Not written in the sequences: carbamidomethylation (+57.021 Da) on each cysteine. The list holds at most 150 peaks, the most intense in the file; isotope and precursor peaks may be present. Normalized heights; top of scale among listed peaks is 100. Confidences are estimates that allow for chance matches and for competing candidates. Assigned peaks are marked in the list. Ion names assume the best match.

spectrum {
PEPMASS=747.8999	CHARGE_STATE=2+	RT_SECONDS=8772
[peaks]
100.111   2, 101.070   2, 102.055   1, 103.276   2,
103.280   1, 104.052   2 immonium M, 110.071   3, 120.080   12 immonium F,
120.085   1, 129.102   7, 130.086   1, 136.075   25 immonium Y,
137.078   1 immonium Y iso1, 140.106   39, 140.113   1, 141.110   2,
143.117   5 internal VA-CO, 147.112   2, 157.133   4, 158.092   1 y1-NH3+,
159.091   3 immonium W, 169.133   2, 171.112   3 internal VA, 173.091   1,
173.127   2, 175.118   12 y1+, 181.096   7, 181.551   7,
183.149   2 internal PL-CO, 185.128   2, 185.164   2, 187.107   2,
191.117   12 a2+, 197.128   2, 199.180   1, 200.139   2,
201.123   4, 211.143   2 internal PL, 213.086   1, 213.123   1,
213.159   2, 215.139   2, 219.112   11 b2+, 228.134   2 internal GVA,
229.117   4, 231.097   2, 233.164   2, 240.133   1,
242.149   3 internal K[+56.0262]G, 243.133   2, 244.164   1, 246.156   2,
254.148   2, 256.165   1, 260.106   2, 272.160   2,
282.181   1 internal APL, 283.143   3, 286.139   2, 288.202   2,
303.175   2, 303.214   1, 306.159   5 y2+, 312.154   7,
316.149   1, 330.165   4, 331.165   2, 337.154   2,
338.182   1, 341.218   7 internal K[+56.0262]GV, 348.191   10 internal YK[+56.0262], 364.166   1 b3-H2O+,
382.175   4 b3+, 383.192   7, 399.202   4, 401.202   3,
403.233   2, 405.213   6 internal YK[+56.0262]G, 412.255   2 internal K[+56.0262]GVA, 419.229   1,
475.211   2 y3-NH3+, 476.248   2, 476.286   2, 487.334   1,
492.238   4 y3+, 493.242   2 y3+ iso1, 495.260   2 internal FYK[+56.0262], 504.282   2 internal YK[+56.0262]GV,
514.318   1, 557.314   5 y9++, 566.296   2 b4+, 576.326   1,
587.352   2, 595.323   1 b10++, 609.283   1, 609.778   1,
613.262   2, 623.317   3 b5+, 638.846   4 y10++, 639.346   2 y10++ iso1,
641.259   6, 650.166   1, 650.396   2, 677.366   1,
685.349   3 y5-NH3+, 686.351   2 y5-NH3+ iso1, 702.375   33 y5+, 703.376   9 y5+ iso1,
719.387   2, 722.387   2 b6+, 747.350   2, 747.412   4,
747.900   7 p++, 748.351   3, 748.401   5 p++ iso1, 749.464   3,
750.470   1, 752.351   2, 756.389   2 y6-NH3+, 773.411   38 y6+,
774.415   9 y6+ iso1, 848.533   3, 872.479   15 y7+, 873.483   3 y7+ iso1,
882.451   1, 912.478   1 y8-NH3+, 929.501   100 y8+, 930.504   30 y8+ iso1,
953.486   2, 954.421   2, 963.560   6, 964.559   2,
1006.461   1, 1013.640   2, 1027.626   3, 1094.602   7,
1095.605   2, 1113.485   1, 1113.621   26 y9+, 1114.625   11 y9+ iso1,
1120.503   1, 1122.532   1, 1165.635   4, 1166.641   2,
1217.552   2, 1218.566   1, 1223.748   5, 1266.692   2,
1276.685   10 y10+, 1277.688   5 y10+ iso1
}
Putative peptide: AFYK[+56.0262]GVAPLWMR
Confidence: highly likely
Competing matches: none close
Mods: propionylation on K4
Chemical formula: C73H107N17O15S
Calculated mass: 1493.7853 Da
Explained intensity: 64%
Cleavages seen: 9 of 11

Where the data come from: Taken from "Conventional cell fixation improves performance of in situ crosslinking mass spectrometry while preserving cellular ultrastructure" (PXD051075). Species listed for the study: Escherichia coli and Homo sapiens. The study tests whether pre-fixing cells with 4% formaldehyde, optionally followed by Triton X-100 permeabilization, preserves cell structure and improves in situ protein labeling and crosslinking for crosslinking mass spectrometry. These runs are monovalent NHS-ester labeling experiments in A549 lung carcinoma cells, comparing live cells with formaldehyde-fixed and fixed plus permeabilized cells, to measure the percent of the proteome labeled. Sample conditions: strain: A549; material: cells; treatment: 4% formaldehyde fixation; dose: 1 mM labeling reagent; time: 30 min labeling; medium: Ham's F-12K with 10% FBS. Enzymatic digestion was performed using trypsin. Fragmentation: HCD; instrument: Orbitrap Eclipse.